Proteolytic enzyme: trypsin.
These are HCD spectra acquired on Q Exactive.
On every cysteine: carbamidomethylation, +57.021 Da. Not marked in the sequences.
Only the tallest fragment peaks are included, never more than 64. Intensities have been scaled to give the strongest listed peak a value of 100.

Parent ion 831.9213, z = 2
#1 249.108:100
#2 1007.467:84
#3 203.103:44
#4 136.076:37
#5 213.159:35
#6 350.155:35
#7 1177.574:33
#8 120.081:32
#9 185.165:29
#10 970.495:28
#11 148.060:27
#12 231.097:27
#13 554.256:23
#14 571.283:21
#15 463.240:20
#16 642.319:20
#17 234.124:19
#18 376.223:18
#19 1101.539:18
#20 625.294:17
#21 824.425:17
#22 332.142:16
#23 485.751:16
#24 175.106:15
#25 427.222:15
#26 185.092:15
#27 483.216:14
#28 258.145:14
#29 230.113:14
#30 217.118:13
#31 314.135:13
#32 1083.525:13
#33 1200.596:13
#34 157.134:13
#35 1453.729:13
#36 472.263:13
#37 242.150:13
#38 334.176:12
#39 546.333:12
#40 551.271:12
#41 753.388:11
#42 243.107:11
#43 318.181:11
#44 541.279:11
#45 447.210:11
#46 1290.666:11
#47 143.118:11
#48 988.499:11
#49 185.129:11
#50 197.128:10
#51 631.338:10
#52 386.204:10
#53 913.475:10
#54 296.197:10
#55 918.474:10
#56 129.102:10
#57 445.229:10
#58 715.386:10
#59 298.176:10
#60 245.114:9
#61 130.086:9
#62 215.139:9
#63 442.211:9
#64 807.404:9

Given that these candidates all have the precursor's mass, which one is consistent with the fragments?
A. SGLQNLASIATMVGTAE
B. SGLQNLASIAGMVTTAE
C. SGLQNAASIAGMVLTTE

Answer: C

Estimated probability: 0.99
Peak assignments: [(148.060, "y1"), (230.113, "internal AAS"), (231.097, "y2-H2O"), (242.150, "internal IAG"), (249.108, "y2"), (258.145, "b3"), (332.142, "y3-H2O"), (350.155, "y3"), (386.204, "b4"), (445.229, "y4-H2O"), (463.240, "y4"), (483.216, "b5-NH3"), (554.256, "b6-NH3"), (571.283, "b6"), (625.294, "b7-NH3"), (642.319, "b7"), (824.425, "b9-H2O"), (913.475, "b10"), (970.495, "b11"), (1083.525, "b12-H2O"), (1101.539, "b12"), (1200.596, "b13")]